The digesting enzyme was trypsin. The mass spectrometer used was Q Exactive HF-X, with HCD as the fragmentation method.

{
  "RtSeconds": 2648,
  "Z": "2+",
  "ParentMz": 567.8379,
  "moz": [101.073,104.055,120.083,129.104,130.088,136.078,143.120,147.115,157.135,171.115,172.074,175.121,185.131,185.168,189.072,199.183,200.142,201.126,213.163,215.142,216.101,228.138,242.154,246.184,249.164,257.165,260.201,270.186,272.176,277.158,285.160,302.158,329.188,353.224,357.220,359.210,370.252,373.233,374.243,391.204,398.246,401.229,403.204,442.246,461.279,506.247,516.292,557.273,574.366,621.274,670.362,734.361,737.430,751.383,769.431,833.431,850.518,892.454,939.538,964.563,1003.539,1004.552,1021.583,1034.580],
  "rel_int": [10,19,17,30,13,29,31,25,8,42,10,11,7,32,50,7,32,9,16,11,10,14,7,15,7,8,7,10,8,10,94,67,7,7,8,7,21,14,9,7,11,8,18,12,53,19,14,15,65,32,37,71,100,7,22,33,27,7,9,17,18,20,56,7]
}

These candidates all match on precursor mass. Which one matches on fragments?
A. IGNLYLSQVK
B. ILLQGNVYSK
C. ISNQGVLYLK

Candidate A, IGNLYLSQVK. Matched b and y ions by option: 12 for A, 2 for B and 4 for C.

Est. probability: 0.99
Labelled peaks: Q immonium = 101.073 | y1-H2O = 129.104 | y1-NH3 = 130.088 | Y immonium = 136.078 | a2 = 143.120 | y1 = 147.115 | b2 = 171.115 | int(GN) = 172.074 | int(NL-CO) = 200.142 | int(LS) = 201.126 | int(SQ) = 216.101 | int(NL) = 228.138 | y2 = 246.184 | int(LY-CO) = 249.164 | a3 = 257.165 | int(LY) = 277.158 | b3 = 285.160 | int(LSQ) = 329.188 | y3-NH3 = 357.220 | a4 = 370.252 | y3 = 374.243 | int(NLY) = 391.204 | b4 = 398.246 | y4 = 461.279 | y5 = 574.366 | y6 = 737.430 | y7 = 850.518 | y8 = 964.563 | y9-NH3 = 1004.552 | y9 = 1021.583
Apparently also in the isolation window: MGLVLDM(+15.99)SPR (2+), giving y1 = 175.121 | b2 = 189.072 | y2 = 272.176 | b3 = 302.158 | y3 = 359.210 | b4 = 401.229 | y4 = 506.247 | y5 = 621.274 | y6 = 734.361 | y7 = 833.431 | y9 = 1003.539